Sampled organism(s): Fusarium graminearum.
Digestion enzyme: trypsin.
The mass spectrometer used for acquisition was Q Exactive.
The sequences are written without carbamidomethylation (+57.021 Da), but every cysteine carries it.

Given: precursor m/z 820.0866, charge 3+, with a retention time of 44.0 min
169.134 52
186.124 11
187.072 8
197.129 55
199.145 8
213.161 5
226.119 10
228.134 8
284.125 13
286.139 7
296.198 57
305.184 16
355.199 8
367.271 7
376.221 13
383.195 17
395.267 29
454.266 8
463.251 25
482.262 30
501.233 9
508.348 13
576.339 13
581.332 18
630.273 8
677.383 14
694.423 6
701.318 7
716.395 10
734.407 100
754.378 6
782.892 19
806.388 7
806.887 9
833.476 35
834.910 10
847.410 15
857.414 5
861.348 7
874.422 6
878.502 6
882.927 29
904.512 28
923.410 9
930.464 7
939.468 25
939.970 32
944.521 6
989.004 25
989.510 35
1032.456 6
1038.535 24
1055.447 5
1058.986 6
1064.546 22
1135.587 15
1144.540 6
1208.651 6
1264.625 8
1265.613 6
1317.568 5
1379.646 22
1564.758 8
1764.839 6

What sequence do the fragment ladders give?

Precursor: m/z 820.0866; charge: 3+; neutral mass: 2457.238 Da.

We read the y series from the C-terminus, starting from water plus a proton (19.018):
y 305.184: +286.166 = an open gap
y 376.221: +71.037 = A
y 463.251: +87.030 = S
y 576.339: +113.088 = L/I
y 677.383: +101.044 = T
y 734.407: +57.024 = G
y 833.476: +99.069 = V
y 904.512: +71.036 = A
y 1064.546: +160.034 = C(+57.02)
y 1135.587: +71.041 = A
y 1264.625: +129.038 = E
y 1379.646: +115.021 = D
y 1564.758: +185.112 = a gap (could be G + K, in either order)
y 1764.839: +200.081 = a gap (could be A + E, in either order)
The gap from the last y ion to the whole peptide (MH+) is 693.41, which corresponds to an open gap

b series (read from the N-terminus; start 1.007, a proton):
b 187.072: +186.065 = a gap (could be W, or A + D, or E + G, in either order)
b 284.125: +97.053 = P
b 383.195: +99.070 = V
b 482.262: +99.067 = V
b 581.332: +99.070 = V
b 694.423: +113.091 = L/I

Combined: <186.065>PVVVL<200.081><185.112>DEACAVGTLSA<286.166>. These steps give only the mass of each gap. Any L could be I.

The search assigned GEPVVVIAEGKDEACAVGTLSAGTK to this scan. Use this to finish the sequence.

186.065 = GE (calculated 186.064)
200.081 = AE (calculated 200.080)
185.112 = GK (calculated 185.116)
286.166 = GTK (calculated 286.164)
The peptide's calculated mass is 2457.242 Da.

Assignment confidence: 0.99
Annotated peaks:
  734.407 y8
  296.198 internal PVV
  197.129 internal PV
  169.134 internal PV-CO
  833.476 y9
  989.510 b20-H2O++
  939.970 y19++ iso1
  482.262 b5
  395.267 internal PVVV
  882.927 y18++
  904.512 y10
  939.468 y19++
  463.251 y5
  989.004 y20++
  1038.535 y21++
  1064.546 y11
  1379.646 y14
  782.892 y16++
  581.332 b6
  383.195 b4
  305.184 y3
  1135.587 y12
  847.410 y17++
  677.383 y7
  376.221 y4
  576.339 y6
  284.125 b3
  508.348 internal PVVVI
  186.124 internal GK
  716.395 y8-H2O
  199.145 internal VV
  1264.625 y13
  454.266 a5
  187.072 b2
  355.199 a4
  228.134 internal AVG
  1564.758 y16
  930.464 y19-H2O++
  754.378 y15++
  874.422 y18-NH3++
  1764.839 y18
  694.423 b7
  213.161 internal VI